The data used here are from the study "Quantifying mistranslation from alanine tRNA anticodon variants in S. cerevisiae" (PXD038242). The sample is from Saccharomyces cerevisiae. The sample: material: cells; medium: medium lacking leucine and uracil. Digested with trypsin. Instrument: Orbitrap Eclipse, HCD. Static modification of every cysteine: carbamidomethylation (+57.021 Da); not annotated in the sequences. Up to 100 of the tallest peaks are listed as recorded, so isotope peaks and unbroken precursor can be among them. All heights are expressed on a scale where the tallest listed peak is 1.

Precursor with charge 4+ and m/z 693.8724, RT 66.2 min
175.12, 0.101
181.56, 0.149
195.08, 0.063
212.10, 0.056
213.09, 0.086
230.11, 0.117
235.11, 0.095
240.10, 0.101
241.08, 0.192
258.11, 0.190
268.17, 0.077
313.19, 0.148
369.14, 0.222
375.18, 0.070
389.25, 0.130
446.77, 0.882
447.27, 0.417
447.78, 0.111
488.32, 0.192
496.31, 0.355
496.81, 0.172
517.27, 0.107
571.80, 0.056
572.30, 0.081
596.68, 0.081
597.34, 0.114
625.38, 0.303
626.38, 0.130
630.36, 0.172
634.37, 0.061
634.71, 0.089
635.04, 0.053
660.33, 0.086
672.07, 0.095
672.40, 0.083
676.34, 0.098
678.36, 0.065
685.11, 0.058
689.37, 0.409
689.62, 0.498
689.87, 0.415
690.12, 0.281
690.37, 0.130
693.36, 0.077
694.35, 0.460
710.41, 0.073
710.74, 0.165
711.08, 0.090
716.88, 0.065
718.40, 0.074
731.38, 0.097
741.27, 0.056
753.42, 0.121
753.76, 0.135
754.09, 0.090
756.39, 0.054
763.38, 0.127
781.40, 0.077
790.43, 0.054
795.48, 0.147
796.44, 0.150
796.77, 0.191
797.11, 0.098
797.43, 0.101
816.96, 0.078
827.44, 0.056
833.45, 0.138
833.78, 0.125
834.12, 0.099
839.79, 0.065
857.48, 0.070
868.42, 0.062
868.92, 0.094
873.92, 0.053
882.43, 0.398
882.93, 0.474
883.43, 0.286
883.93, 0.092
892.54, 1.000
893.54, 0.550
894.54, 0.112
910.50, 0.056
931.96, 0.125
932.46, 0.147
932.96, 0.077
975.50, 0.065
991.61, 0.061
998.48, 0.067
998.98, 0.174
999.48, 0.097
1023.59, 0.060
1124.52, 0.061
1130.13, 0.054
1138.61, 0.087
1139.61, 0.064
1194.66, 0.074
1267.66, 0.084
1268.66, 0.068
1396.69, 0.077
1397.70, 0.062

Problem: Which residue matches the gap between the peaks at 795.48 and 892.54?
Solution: The step is 97.06; proline (P) has residue mass 97.05 and matches it.

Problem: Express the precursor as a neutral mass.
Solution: 2771.460 Da, calculated as (m/z − 1.00728) × 4.

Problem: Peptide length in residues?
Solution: The peptide is 23 residues long.

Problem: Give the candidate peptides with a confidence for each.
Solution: QEQEEDLLRPVLESDVPK[+42.0106]HVITR
Chance of being right: 99%

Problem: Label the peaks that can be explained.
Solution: y1 = 175.12; a2 = 230.11; b2-H2O = 240.10; b2-NH3 = 241.08; b2 = 258.11; int PK[+42.0106] = 268.17; y5(2+) = 313.19; b3-NH3 = 369.14; y3 = 389.25; y7(2+) = 446.77; y7(2+) iso1 = 447.27; y7(2+) iso2 = 447.78; y4 = 488.32; y8(2+) = 496.31; y8(2+) iso1 = 496.81; y15(3+) = 596.68; y10(2+) = 597.34; y5 = 625.38; y5 iso1 = 626.38; y16(3+) = 634.37; y16(3+) iso1 = 634.71; y16(3+) iso2 = 635.04; b11-H2O(2+) = 660.33; y17(3+) = 672.07; y17(3+) iso1 = 672.40; precursor-H2O(4+) = 689.37; precursor-NH3(4+) = 689.62; precursor-NH3(4+) iso1 = 689.87; precursor-NH3(4+) iso2 = 690.12; precursor-NH3(4+) iso3 = 690.37; y18(3+) = 710.41; y18(3+) iso1 = 710.74; y18(3+) iso2 = 711.08; b12-H2O(2+) = 716.88; y12(2+) = 718.40; b6-H2O = 741.27; y19(3+) = 753.42; y19(3+) iso1 = 753.76; y19(3+) iso2 = 754.09; b13-H2O(2+) = 781.40; y6 = 795.48; y20(3+) = 796.44; y20(3+) iso1 = 796.77; y20(3+) iso2 = 797.11; b15-H2O(2+) = 882.43; b15-H2O(2+) iso1 = 882.93; b15-H2O(2+) iso2 = 883.43; b15-H2O(2+) iso3 = 883.93; y7 = 892.54; y7 iso1 = 893.54; y7 iso2 = 894.54; b16-H2O(2+) = 931.96; b16-H2O(2+) iso1 = 932.46; b16-H2O(2+) iso2 = 932.96; y8 = 991.61; b9-NH3 = 1124.52